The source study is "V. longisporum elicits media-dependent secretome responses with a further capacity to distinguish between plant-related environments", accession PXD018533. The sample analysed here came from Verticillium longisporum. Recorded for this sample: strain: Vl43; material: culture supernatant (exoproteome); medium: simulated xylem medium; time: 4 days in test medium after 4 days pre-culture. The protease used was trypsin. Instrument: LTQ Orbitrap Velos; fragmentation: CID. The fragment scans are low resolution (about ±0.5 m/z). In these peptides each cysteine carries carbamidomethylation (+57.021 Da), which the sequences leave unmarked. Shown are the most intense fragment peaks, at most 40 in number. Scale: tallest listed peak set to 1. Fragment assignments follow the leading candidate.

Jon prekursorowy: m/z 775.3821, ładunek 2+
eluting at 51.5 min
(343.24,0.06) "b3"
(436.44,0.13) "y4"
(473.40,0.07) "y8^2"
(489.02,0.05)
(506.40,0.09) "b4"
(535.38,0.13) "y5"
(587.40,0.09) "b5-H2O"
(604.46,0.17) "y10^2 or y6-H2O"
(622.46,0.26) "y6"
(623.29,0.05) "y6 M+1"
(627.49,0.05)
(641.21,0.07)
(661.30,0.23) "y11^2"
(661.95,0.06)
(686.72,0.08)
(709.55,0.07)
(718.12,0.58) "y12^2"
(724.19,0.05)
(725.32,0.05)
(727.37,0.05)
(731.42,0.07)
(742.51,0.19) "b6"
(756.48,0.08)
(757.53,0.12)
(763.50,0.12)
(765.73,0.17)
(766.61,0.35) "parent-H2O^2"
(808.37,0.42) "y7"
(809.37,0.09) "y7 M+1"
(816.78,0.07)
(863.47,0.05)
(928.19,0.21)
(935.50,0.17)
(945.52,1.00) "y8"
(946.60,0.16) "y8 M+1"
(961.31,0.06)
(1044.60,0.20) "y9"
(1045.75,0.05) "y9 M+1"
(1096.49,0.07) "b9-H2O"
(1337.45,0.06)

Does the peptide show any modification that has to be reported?
None.

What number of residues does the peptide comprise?
Residue count: 13.

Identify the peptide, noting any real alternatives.
DLNYVHWSVFGGR
Confidence: very strong

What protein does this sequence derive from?
Inositol hexakisphosphate and diphosphoinositol-pentakisphosphate kinase (BN1723_004772, A0A0G4N1W9), residues 872 to 884 (not unique: other genes encoding it, 5).